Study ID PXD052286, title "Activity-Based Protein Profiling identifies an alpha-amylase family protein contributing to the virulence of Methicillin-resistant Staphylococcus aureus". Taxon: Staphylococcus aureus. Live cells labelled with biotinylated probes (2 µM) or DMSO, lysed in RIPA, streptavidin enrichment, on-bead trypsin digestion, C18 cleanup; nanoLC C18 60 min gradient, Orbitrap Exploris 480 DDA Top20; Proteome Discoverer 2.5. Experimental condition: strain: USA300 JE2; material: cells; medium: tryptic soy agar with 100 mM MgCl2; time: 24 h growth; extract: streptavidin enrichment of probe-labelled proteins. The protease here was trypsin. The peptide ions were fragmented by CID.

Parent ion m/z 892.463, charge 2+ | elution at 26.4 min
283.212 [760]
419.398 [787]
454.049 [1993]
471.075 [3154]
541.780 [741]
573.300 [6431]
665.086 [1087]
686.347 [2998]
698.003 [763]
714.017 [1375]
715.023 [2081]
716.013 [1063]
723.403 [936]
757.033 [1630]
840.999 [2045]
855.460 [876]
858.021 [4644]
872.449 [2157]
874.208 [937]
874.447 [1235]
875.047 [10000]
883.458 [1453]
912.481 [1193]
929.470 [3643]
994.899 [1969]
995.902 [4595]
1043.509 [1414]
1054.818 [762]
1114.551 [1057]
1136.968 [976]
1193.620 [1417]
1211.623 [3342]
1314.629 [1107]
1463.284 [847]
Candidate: ASIVVEAANGPTTPEATR 0.90
Chemical formula: C75H126N22O28 | Monoisotopic mass: 1782.9112 Da | Matched intensity: 35% | Cleavages seen: 6 of 17 | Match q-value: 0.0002 | Taxon: Staphylococcus aureus | Residues the ladder does not order: A1-V5, E6-A7, P11-T13, P14-R18
Fragment annotation: 573.300 (y5), 723.403 (b8-H2O), 855.460 (b9), 872.449 (y8), 883.458 (p-H2O(2+)), 912.481 (b10), 929.470 (y9), 1043.509 (y10), 1114.551 (y11), 1193.620 (b13-H2O), 1211.623 (b13), 1314.629 (y13)